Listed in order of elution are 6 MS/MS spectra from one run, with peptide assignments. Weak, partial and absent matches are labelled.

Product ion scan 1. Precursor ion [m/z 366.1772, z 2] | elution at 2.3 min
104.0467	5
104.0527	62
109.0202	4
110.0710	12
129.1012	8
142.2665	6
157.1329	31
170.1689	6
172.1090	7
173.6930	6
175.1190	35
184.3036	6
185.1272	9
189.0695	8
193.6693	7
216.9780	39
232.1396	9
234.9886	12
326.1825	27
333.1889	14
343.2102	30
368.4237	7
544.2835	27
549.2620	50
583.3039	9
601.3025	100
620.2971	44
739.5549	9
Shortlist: unknown

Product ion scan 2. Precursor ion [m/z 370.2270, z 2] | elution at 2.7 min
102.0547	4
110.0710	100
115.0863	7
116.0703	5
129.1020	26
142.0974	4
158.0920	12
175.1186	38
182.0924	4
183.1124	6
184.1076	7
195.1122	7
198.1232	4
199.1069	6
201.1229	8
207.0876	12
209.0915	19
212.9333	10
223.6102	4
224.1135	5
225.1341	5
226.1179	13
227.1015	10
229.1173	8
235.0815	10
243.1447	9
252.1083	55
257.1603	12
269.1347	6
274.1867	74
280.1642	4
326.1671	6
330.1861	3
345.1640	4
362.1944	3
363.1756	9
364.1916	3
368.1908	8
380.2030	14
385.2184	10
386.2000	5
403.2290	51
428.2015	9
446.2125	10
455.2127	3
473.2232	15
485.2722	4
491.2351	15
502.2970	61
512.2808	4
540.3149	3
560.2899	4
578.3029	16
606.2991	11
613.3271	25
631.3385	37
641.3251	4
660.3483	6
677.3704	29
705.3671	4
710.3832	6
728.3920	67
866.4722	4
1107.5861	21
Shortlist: unassigned

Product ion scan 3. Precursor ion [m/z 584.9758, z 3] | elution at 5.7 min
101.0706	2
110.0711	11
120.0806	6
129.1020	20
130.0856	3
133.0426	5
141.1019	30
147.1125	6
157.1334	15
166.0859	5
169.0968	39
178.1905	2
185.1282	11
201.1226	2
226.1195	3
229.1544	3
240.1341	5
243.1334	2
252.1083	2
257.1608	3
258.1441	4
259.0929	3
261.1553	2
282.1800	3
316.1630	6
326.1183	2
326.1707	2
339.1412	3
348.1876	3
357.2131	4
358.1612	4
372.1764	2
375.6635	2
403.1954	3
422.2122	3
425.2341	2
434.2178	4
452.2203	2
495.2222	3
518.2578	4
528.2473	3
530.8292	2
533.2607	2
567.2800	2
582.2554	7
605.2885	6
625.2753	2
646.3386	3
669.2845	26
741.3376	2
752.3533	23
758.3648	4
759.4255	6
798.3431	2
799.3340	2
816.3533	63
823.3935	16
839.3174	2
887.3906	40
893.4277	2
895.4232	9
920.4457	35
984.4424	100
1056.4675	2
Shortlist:
#1 KQSLGEDHVILEEQK: 0.90
Matched intensity: 14%
Ion assignments:
* 101.07 = imm(Q)
* 110.07 = imm(H)
* 120.08 = b2-18^2
* 129.10 = y1-18
* 130.09 = y1-17
* 147.11 = y1
* 240.13 = b2-17
* 257.16 = b2
* 258.14 = y2-17
* 533.26 = y4
* 646.34 = y5
* 741.34 = b7-17
* 758.36 = b7
* 759.43 = y6
* 895.42 = b8

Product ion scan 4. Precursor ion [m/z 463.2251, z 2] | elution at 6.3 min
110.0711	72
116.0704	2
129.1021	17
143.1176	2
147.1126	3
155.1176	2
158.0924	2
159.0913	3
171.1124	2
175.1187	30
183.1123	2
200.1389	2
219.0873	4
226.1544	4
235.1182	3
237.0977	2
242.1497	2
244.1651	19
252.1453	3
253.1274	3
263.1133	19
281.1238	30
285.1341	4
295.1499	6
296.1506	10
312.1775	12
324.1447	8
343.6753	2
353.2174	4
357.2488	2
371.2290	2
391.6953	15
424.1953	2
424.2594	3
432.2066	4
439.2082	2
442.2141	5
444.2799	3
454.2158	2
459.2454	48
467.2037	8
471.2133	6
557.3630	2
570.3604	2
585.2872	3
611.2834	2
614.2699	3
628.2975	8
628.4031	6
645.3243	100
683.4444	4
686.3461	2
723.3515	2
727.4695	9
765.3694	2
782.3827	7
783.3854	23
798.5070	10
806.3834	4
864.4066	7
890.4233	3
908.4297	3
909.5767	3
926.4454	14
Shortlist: none found

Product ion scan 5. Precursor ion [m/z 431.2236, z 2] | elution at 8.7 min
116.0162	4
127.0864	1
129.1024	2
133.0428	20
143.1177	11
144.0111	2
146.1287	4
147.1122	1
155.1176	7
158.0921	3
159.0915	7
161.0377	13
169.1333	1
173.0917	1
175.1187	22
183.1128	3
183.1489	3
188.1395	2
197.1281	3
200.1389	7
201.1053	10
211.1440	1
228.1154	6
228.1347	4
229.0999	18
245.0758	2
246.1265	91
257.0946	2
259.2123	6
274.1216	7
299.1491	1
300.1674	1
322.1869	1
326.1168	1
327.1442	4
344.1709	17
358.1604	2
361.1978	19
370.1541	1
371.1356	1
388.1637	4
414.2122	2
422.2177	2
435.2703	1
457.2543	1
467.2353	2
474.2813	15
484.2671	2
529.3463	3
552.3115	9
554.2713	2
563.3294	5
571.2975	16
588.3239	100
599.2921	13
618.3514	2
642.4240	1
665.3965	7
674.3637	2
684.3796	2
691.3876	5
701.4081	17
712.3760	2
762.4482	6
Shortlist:
#1 C[+57.0215]LGGLWR: 0.30
#2 C[+57.0215]LGLGWR: 0.10
#3 something unlisted: 0.60
Ion assignments (best match):
* 133.04 = a1
* 158.09 = y1-17
* 159.09 = imm(W)
* 175.12 = y1
* 228.13 = internal LGG
* 246.13 = a2
* 274.12 = b2
* 300.17 = internal LW
* 344.17 = y2-17
* 361.20 = y2
* 370.15 = b4-18
* 388.16 = b4
* 414.21 = internal GGLW
* 422.22 = prec-18^2
* 457.25 = y3-17
* 474.28 = y3
* 571.30 = y5-17
* 588.32 = y5
* 684.38 = y6-17
* 701.41 = y6

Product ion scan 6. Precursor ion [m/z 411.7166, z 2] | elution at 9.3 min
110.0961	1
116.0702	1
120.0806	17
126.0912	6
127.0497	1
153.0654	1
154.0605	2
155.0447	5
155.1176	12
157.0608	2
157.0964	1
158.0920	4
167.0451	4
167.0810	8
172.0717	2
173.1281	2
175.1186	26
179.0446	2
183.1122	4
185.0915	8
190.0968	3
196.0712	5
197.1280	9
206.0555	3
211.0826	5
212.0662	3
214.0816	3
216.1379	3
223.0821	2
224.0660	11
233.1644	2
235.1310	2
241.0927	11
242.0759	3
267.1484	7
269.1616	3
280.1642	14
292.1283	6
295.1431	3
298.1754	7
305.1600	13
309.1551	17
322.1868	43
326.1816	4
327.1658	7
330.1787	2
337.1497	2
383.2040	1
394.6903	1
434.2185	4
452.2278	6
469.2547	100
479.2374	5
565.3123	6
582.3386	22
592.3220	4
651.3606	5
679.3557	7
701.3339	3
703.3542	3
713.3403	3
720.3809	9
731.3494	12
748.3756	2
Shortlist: no reliable match

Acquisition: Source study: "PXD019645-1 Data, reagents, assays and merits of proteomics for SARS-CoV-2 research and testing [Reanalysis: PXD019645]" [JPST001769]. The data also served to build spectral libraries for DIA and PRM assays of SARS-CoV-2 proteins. Proteins were subjected to digestion with trypsin. The spectra were recorded on Orbitrap Fusion Lumos.